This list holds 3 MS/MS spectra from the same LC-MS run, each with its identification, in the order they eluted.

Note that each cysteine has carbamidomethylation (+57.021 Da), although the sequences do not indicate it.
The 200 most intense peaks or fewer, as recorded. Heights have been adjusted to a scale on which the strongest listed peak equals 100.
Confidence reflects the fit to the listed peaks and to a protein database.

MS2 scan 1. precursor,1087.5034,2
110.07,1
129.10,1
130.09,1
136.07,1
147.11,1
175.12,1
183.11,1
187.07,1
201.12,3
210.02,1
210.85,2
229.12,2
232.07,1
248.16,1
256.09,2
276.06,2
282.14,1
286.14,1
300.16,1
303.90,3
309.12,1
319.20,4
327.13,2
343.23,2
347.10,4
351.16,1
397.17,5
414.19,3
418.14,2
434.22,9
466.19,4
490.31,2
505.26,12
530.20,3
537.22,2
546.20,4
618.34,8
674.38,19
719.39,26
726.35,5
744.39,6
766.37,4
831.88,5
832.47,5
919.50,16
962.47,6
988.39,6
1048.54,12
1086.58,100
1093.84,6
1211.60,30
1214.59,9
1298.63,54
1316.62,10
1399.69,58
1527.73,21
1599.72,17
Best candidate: EVADCAQTSYESLTLADATK isolated at M+1 - very strong, 99%
Elemental formula: C90H145N23O37S
Monoisotopic mass: 2171.9892 Da
Intensity explained: 55%
Cleavages seen: 16 of 19
Annotated peaks: 1399.69 (y(13)), 1298.63 (y(12)), 1211.60 (y(11)), 719.39 (y(7)), 1527.73 (y(14)), 919.50 (y(9)), 505.26 (y(5)), 1048.54 (y(10)), 434.22 (y(4)), 618.34 (y(6)), 397.17 (b(4)-H2O), 832.47 (y(8)), 347.10 (int(ADC)), 319.20 (y(3)), 201.12 (a(2)), 418.14 (int(ADCA)), 276.06 (int(DC)), 229.12 (b(2)), 248.16 (y(2)), 300.16 (b(3)), 282.14 (b(3)-H2O), 187.07 (int(AD)), 232.07 (int(CA)), 286.14 (int(VAD)), 147.11 (y(1)), 129.10 (y(1)-H2O), 136.07 (immonium Y), 130.09 (y(1)-NH3)

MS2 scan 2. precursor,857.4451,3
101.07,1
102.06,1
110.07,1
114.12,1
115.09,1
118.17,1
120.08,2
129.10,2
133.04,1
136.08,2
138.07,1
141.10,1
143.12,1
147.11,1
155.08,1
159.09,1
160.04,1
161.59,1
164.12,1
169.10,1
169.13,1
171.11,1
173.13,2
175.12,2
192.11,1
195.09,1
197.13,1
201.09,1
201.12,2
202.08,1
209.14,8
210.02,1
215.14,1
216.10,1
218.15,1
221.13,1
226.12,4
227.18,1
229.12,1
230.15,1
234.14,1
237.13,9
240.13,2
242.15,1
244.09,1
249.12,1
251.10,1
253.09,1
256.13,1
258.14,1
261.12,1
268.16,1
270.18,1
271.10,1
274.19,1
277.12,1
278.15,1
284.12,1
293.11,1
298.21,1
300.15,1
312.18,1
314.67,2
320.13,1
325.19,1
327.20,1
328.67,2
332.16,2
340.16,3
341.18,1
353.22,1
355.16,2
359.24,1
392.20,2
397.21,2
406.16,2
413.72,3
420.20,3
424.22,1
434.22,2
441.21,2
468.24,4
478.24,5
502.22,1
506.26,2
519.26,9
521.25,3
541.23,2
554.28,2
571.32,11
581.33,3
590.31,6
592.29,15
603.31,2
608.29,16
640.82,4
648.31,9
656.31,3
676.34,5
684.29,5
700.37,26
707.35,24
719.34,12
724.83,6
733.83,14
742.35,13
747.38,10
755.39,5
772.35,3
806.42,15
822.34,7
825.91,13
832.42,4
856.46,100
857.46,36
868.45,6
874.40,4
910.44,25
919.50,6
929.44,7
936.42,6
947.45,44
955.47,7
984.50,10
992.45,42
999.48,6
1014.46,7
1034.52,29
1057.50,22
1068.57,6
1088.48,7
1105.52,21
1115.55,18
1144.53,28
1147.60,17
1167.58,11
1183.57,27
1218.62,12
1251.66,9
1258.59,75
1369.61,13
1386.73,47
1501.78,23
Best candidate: HVPQGHVAEIDPAALDLVVSSSEAK isolated at M+1 - very strong, 99%
Elemental formula: C112H181N31O38
Monoisotopic mass: 2568.3184 Da
Intensity explained: 33%
Cleavages seen: 20 of 24
Annotated peaks: 1386.73 (y(14)), 1034.52 (y(10)), 1183.57 (b(11)), 707.35 (y(7)), 1501.78 (y(15)), 1147.60 (y(11)), 608.29 (y(6)), 592.29 (b(11)^2+), 806.42 (y(8)), 825.91 (b(16)^2+), 1167.58 (b(23)-H2O^2+), 519.26 (b(5)), 237.13 (b(2)), 209.14 (a(2)), 955.47 (b(9)), 919.50 (y(9)), 1068.57 (b(10)), 478.24 (b(9)^2+), 676.34 (b(13)^2+), 755.39 (b(7)), 468.24 (int(PAALD)), 640.82 (b(12)^2+), 521.25 (y(5)), 656.31 (b(6)), 420.20 (int(PQGH)), 581.33 (int(PAALDL)), 413.72 (b(8)^2+), 201.12 (y(2)-NH3), 397.21 (int(IDPA)), 328.67 (b(6)^2+), 129.10 (y(1)-H2O), 355.16 (int(DPAA)), 240.13 (int(PAA)), 434.22 (y(4)), 284.12 (int(DPA)), 147.11 (y(1)), 110.07 (immonium H), 300.15 (int(VAE)), 353.22 (int(PAAL)), 325.19 (int(VPQ)), 218.15 (y(2)), 101.07 (immonium Q), 102.06 (immonium E)

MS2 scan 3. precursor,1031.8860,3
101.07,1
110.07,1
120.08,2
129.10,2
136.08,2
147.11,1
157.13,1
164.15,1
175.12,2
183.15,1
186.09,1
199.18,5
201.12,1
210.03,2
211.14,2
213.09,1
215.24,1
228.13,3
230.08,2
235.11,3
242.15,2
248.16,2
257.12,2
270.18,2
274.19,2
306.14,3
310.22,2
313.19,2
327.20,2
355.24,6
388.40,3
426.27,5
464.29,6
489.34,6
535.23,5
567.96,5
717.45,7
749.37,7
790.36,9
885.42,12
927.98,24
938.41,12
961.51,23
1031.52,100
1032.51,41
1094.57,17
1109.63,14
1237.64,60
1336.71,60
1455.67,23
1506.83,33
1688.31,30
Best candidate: LLQAANYNLEQAQQGIVYIDEIDKITK isolated at M+2 - strong, 85%
Elemental formula: C138H223N35O45
Monoisotopic mass: 3090.6237 Da
Intensity explained: 39%
Cleavages seen: 10 of 26
Annotated peaks: 1336.71 (y(11)), 1237.64 (y(10)), 1506.83 (y(13)), 961.51 (y(8)), 717.45 (y(6)), 489.34 (y(4)), 355.24 (b(3)), 426.27 (b(4)), 199.18 (a(2)), 248.16 (y(2)), 257.12 (int(AAN)), 136.08 (immonium Y), 313.19 (int(LQA)), 129.10 (y(1)-H2O), 147.11 (y(1)), 101.07 (immonium Q)

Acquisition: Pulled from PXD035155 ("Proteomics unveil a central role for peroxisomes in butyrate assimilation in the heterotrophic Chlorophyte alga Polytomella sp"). Sample organism: Polytomella sp. SAG 198.80. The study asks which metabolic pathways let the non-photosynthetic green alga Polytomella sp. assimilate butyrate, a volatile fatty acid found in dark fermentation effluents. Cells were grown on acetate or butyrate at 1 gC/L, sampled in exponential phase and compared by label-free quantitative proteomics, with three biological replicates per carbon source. Total cell proteins stacked in 12% SDS-PAGE, in-gel trypsin digestion; nanoLC-MS/MS on Ultimate 3000 RSLCnano with C18 column (80 min gradient) and Q Exactive HF; label-free MS1 quantification. The digest was prepared with trypsin. The instrument in this experiment was Q Exactive HF.